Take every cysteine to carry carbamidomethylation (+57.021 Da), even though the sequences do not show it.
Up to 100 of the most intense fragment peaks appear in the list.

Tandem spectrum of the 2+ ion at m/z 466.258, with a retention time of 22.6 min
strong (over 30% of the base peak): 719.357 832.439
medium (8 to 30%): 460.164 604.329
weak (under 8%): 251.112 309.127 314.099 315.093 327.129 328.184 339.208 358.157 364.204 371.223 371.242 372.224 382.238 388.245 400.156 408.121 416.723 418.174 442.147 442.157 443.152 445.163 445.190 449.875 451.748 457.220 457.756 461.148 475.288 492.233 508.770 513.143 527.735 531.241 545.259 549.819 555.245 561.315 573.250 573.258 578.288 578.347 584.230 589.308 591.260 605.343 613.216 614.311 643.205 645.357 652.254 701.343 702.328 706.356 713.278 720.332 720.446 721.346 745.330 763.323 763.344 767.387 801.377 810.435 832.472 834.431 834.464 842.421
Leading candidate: VIDESQIK, 98%
PTMs: none
Elemental formula: C40H70N10O15
Monoisotopic mass: 930.5022 Da
Matched intensity: 66%
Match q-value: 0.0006
Source protein: NAD(P)H-quinone oxidoreductase subunit I, chloroplastic (NEF87_000190, A0ABY6HK54)
Protein positions: 9-16
Species: Candidatus Lokiarchaeum
Annotation:
ion	m/z
b3	328.184
IDE internal	358.157
y3-NH3	371.223
y7++	416.723
IDES internal	445.190
DESQ internal	460.164
y4	475.288
y5	604.329
y6-H2O	701.343
y6-NH3	702.328
y6	719.357
b7-H2O	767.387
y7	832.439

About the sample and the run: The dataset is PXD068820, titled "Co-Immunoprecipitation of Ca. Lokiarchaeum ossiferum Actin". Material from Candidatus Lokiarchaeum ossiferum was analysed. Experimental condition: material: formaldehyde-crosslinked cell lysate; treatment: IgG beads (control); extract: immunoprecipitation, on-bead digest. The enzyme used for digestion was trypsin. Recorded on timsTOF HT.